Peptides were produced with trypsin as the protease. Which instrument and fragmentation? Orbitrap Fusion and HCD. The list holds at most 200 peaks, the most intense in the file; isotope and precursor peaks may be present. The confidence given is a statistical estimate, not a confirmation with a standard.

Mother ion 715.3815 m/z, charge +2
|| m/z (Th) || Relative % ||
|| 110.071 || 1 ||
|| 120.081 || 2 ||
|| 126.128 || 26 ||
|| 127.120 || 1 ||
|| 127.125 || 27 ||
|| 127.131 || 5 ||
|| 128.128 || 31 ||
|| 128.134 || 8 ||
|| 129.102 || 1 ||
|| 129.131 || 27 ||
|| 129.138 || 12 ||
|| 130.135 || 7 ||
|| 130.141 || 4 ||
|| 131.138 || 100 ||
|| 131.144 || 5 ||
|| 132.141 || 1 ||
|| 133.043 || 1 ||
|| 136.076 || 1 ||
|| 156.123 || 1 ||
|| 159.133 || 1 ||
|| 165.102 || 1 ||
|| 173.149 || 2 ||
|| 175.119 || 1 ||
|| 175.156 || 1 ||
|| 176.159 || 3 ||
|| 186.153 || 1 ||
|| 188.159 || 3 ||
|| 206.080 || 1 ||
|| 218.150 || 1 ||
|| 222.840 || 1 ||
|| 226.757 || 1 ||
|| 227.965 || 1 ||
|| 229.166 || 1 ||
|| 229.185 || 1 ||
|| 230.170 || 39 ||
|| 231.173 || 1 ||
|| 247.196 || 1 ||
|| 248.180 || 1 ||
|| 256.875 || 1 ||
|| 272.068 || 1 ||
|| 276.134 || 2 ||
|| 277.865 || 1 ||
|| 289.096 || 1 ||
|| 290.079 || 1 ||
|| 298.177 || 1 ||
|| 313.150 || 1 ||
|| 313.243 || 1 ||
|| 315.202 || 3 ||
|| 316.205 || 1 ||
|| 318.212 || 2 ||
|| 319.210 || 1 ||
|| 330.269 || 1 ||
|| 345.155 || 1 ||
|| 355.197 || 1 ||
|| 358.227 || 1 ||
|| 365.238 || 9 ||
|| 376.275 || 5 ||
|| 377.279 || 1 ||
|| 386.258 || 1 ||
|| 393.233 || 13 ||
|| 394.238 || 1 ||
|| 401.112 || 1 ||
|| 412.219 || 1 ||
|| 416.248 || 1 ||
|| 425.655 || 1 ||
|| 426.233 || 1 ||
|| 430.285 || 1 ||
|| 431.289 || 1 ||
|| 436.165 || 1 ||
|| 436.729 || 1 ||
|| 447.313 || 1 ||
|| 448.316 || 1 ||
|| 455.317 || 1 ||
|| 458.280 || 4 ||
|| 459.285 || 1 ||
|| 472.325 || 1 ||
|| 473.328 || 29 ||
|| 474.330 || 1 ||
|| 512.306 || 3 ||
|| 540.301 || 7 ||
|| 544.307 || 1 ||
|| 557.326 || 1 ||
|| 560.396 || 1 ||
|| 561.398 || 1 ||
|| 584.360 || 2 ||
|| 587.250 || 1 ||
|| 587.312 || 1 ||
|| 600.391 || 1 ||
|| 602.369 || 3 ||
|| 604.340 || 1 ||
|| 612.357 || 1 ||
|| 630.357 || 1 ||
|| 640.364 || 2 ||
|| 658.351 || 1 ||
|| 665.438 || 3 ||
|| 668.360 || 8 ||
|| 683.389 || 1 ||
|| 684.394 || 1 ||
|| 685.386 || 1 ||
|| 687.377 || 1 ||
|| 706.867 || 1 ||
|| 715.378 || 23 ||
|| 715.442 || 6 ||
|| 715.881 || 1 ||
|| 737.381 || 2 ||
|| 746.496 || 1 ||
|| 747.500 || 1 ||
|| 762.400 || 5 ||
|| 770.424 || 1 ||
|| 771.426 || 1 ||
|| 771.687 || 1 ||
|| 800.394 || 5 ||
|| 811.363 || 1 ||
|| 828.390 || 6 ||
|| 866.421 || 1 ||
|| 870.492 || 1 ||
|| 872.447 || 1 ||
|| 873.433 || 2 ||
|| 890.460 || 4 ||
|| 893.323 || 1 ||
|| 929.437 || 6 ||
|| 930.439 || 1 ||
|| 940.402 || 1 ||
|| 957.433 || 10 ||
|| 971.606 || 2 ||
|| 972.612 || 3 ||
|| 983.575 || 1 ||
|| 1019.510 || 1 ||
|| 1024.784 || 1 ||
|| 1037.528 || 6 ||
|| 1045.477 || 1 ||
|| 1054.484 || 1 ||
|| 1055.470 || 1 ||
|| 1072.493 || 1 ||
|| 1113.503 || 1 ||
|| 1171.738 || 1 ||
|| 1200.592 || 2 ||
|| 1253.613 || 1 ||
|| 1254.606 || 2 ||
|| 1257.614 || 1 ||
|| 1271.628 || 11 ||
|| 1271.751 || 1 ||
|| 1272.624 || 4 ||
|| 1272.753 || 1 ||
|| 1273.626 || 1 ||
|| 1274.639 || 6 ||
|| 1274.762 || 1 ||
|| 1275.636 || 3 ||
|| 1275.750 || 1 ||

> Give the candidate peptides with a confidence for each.
  [+229.1629]-YFQC[+57.0215]EPK[+229.1629] (prob. 99%)

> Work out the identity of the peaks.
376.275 (y1), 473.328 (y2), 602.369 (y3), 762.400 (y4), 890.460 (y5), 1037.528 (y6), 393.233 (b1), 540.301 (b2), 668.360 (b3), 828.390 (b4), 957.433 (b5), 1054.484 (b6), 455.317 (y2-H2O), 584.360 (y3-H2O), 872.447 (y5-H2O), 873.433 (y5-NH3), 436.729 (y5-H2O^2), 1019.510 (y6-H2O), 811.363 (b4-NH3), 940.402 (b5-NH3), 365.238 (a1), 512.306 (a2), 640.364 (a3), 800.394 (a4), 929.437 (a5), 706.867 (prec-NH3^2), 715.378 (prec^2), 272.068 (int C[+57.0215]E-H2O), 276.134 (int FQ), 289.096 (int QC[+57.0215]), 290.079 (int C[+57.0215]E), 436.165 (int FQC[+57.0215]), 120.081 (F immonium), 133.043 (C(cam) immonium), 136.076 (Y immonium), 230.170 (cleaved tag), 126.128 (reporter), 127.120 (reporter), 127.125 (reporter), 127.131 (reporter), 128.128 (reporter), 128.134 (reporter), 129.131 (reporter), 129.138 (reporter), 130.135 (reporter), 130.141 (reporter), 131.138 (reporter), 131.144 (reporter), 132.141 (reporter M+1), 231.173 (cleaved tag M+1), 377.279 (y1 M+1), 394.238 (b1 M+1), 474.330 (y2 M+1), 715.881 (prec^2 M+1), 930.439 (a5 M+1)

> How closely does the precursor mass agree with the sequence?
The error is +0.5 ppm, given a calculated m/z of 715.3811.

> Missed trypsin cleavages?
No missed sites.

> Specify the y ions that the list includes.
y1, y2, y3, y4, y5 and y6.

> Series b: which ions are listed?
b1, b2, b3, b4, b5 and b6.